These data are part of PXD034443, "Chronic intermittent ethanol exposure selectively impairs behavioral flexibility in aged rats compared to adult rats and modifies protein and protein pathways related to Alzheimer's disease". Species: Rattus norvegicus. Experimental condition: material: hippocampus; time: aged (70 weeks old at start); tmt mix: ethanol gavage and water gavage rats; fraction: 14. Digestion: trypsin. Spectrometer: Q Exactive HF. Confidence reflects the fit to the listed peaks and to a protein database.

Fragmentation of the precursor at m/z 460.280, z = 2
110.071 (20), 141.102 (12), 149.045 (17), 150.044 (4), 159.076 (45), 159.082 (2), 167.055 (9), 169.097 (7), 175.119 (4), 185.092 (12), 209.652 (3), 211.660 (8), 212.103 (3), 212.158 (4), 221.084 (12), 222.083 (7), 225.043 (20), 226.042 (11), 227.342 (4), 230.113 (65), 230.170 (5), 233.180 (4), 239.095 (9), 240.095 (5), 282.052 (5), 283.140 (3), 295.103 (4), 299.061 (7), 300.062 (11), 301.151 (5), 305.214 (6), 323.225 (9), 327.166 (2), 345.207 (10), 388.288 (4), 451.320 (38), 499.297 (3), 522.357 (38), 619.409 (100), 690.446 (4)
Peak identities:
451.32,y1
522.36,y2
619.41,y3
690.45,y4
159.08,b2
230.11,b3
301.15,b4
212.10,b3-18
283.14,b4-18
141.10,int. AP-28
169.10,int. AP
305.21,intact tag
Best candidate: TGAAPAK(+304.21) (prob. 0.95)
Modified residues: a TMTpro tag on K7
Calculated mass: 918.5459 Da
Share of listed intensity explained: 60%
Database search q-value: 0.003
Neutral mass: 918.545 Da
Residues whose order the peaks leave open: T1-G2